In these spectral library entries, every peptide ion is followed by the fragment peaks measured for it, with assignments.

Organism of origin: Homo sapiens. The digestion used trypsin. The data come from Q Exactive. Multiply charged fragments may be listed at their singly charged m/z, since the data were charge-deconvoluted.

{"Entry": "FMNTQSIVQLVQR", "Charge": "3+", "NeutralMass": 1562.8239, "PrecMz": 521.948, "Mz": [643.386, 742.453, 515.328, 402.244, 691.278, 626.358, 299.061, 175.118, 301.058, 251.119, 303.177, 228.133, 709.298, 203.117, 625.376, 286.149, 279.114, 346.147, 787.357, 249.158, 494.205, 805.353, 942.566, 413.176, 822.375, 223.064, 230.112, 216.097, 173.127, 341.215, 417.031, 673.275, 299.134, 786.345, 622.258, 804.369, 346.973, 511.238, 449.181, 674.256, 326.145, 385.217, 476.192, 788.336, 605.243, 393.158, 416.331, 396.149, 167.055, 198.085, 361.030, 225.040, 147.112, 224.063, 204.537, 354.215, 162.901], "intensity": [1.00, 0.74, 0.62, 0.39, 0.28, 0.19, 0.19, 0.16, 0.15, 0.14, 0.13, 0.13, 0.13, 0.11, 0.11, 0.09, 0.08, 0.08, 0.08, 0.07, 0.05, 0.05, 0.04, 0.04, 0.04, 0.04, 0.04, 0.03, 0.03, 0.03, 0.03, 0.03, 0.03, 0.03, 0.03, 0.03, 0.03, 0.03, 0.03, 0.03, 0.03, 0.02, 0.02, 0.02, 0.02, 0.02, 0.02, 0.02, 0.02, 0.02, 0.02, 0.02, 0.02, 0.02, 0.02, 0.02, 0.01], "ann": ["y5", "y6", "y4", "y3", "b6-H2O", "y5-NH3", "", "y1", "", "a2", "y2", "internal VQ", "b6", "", "", "y2-NH3", "b2", "", "", "", "b4", "b7-NH3", "y8", "", "b7", "", "internal TQ", "internal NT", "", "internal IVQ", "", "", "", "", "b5", "b7-H2O", "", "", "", "", "", "y3-NH3", "b4-H2O", "", "b5-NH3", "b3", "", "", "", "internal NT-H2O", "", "", "", "", "", "", ""]}
Match confidence: 99%

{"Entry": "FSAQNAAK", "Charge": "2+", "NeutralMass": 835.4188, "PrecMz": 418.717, "Mz": [689.355, 602.324, 622.286, 207.112, 254.159, 574.291, 175.119, 525.277, 403.229, 538.308, 283.142, 402.212, 616.323, 147.112, 621.286, 235.107, 162.090, 263.139, 255.144, 514.265, 401.228, 609.346, 308.665, 185.163, 385.182, 671.340, 149.022, 531.285, 217.096, 289.186, 200.102, 472.214, 158.091, 467.270, 272.171, 218.149, 271.139, 191.117, 530.325, 383.218, 735.371, 260.195, 505.233, 645.330, 519.265, 699.348, 581.351, 411.202, 159.076, 615.327, 717.370, 737.379, 845.905, 618.312, 243.108, 157.107, 627.350, 700.340, 292.140, 507.263, 510.316, 409.709, 141.967, 314.145], "intensity": [1.00, 0.66, 0.42, 0.39, 0.23, 0.23, 0.22, 0.22, 0.20, 0.19, 0.18, 0.17, 0.16, 0.16, 0.16, 0.15, 0.14, 0.14, 0.13, 0.12, 0.12, 0.12, 0.11, 0.11, 0.10, 0.08, 0.07, 0.07, 0.06, 0.06, 0.06, 0.05, 0.05, 0.05, 0.05, 0.05, 0.05, 0.05, 0.04, 0.04, 0.04, 0.04, 0.04, 0.04, 0.04, 0.04, 0.04, 0.04, 0.04, 0.04, 0.04, 0.04, 0.03, 0.03, 0.03, 0.03, 0.03, 0.03, 0.03, 0.03, 0.03, 0.03, 0.03, 0.03], "ann": ["y7", "y6", "", "a2", "", "", "", "", "y4", "", "", "", "", "y1", "", "b2", "", "", "", "y5-NH3", "", "", "", "", "internal AQNA", "y7-H2O", "", "y5", "b2-H2O", "y3", "internal AQ", "", "", "", "", "y2", "", "", "", "", "", "", "", "", "", "", "", "", "internal SA", "", "", "", "", "", "internal QN", "", "", "", "", "", "", "precursor-H2O++", "", "internal AQN"]}
Match confidence: 99%

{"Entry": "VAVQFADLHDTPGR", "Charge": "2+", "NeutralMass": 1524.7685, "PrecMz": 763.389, "Mz": [1525.763, 1128.536, 171.112, 981.475, 430.239, 678.337, 682.327, 329.194, 270.180, 1257.599, 1405.845, 795.414, 1099.556, 228.134, 595.160, 545.265, 314.198, 228.868, 145.329], "intensity": [1.00, 0.83, 0.51, 0.30, 0.25, 0.25, 0.24, 0.23, 0.19, 0.18, 0.18, 0.18, 0.16, 0.15, 0.14, 0.14, 0.11, 0.10, 0.09], "ann": ["precursor", "y10", "b2", "y9", "y4", "y12++", "y6", "y3", "b3", "", "", "y7", "", "internal VQ", "", "y5", "", "", ""]}
Match confidence: 99%